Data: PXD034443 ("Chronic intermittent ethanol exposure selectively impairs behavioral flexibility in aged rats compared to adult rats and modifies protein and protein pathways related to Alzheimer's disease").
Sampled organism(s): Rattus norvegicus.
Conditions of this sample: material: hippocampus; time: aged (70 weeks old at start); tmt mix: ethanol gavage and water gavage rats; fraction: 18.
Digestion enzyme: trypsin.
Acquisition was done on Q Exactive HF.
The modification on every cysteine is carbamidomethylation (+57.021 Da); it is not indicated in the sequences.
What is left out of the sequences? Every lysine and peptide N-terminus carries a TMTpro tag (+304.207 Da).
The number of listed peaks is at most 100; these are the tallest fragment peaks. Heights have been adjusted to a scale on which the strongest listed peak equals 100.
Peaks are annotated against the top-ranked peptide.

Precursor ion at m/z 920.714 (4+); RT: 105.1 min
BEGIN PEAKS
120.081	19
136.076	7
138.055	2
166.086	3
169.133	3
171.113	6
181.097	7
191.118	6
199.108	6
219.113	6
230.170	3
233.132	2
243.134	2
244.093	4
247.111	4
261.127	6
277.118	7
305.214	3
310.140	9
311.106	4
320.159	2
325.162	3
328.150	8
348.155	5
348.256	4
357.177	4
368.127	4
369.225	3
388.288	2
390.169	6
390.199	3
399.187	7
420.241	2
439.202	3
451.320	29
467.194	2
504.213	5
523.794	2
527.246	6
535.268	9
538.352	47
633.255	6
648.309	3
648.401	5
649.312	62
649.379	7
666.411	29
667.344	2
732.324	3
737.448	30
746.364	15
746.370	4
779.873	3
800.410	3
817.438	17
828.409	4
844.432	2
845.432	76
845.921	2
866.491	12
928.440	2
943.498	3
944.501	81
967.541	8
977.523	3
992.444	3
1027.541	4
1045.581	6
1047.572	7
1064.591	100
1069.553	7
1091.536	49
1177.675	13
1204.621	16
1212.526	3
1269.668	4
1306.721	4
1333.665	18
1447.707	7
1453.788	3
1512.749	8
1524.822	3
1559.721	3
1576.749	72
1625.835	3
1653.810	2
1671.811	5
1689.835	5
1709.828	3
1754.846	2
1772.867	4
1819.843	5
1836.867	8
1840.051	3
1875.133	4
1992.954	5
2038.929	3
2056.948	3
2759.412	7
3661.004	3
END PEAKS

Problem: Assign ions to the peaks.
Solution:
y1: 451.320
y2: 538.352
y3: 666.411
y4: 737.448
y4++: 369.225
y5: 866.491
y6: 967.541
y7: 1064.591
y8: 1177.675
y9: 1306.721
y10: 1453.788
y11: 1524.822
b1: 420.241
b2: 535.268
b3: 649.312
b4: 746.364
b5: 845.432
b6: 944.501
b7: 1091.536
b8: 1204.621
b9: 1333.665
b10: 1447.707
b11: 1576.749
b12: 1689.835
b13: 1836.867
b15: 2056.948
y3-H2O: 648.401
y3-NH3: 649.379
y7-NH3: 1047.572
y7-H2O++: 523.794
b5-NH3: 828.409
b7-CH4SO: 1027.541
b9-CH4SO: 1269.668
b11-CH4SO: 1512.749
b11-NH3: 1559.721
b12-CH4SO: 1625.835
b12-H2O: 1671.811
b13-CH4SO: 1772.867
b13-NH3: 1819.843
b15-CH4SO: 1992.954
b15-H2O: 2038.929
a5: 817.438
internal VA: 171.113
internal PT-H2O: 181.097
internal AF-CO: 191.118
internal PT: 199.108
internal AF: 219.113
internal M(ox)L-CO: 233.132
internal LE: 243.134
internal EN: 244.093
internal VM(ox): 247.111
internal M(ox)L: 261.127
internal FE: 277.118
internal PTE-H2O: 310.140
internal M(ox)Y: 311.106
internal YGV: 320.159
internal PTE: 328.150
internal AFE: 348.155
internal LEN: 357.177
internal M(ox)YG: 368.127
internal M(ox)LE: 390.169
internal FEL: 390.199
internal PTEA: 399.187
internal M(ox)YGV: 467.194
internal M(ox)LEN: 504.213
internal PTEAQ: 527.246
imm F: 120.081
imm Y: 136.076
intact tag: 305.214

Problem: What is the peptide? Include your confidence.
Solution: DDNPVVM(ox)LENELM(ox)YGVAFELPTEAQSK [confident]

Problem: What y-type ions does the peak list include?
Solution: y1, y2, y3, y4, y5, y6, y7, y8, y9, y10 and y11.

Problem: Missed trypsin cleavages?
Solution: Missed sites: 0.

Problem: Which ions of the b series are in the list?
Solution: b1, b2, b3, b4, b5, b6, b7, b8, b9, b10, b11, b12, b13 and b15.

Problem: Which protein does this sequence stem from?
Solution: Pyruvate dehydrogenase E1 component subunit beta, mitochondrial (Pdhb, P49432), residues 193 to 219.